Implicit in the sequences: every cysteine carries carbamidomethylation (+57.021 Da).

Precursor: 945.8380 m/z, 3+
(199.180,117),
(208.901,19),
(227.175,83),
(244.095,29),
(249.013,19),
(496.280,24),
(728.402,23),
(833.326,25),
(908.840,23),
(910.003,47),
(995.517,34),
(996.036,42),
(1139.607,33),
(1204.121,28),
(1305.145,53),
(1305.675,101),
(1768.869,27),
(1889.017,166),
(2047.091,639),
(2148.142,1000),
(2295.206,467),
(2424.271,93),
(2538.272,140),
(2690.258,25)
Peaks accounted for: 1889.017: y(17) | 2047.091: y(19) +GT | 2148.142: y(20) +T | 2295.206: y(21) +F | 2538.272: y(23) +DQ | 227.175: b(2) +LL | 199.180: a(2) | 244.095: int(DQ)
Best candidate: LLADQFTGTAAQFLAILEALSESNRR
Reliability: 0.60
Also possible: something else - 0.40
Measured neutral mass: 2834.492 Da

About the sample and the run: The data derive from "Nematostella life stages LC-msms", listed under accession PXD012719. Species of origin: Nematostella vectensis. The study compares proteomes, especially toxin abundances, across life stages of the sea anemone Nematostella vectensis. Unfertilized eggs (4 replicates) were re-run separately from other stages to avoid carry-over of abundant adult toxins, and one adult female sample was re-run for comparability with the earlier dataset. Cleaved with trypsin. Measurements were performed with Q Exactive as the instrument. Fragment m/z values are singly charged equivalents where a charge could be assigned, and as recorded otherwise.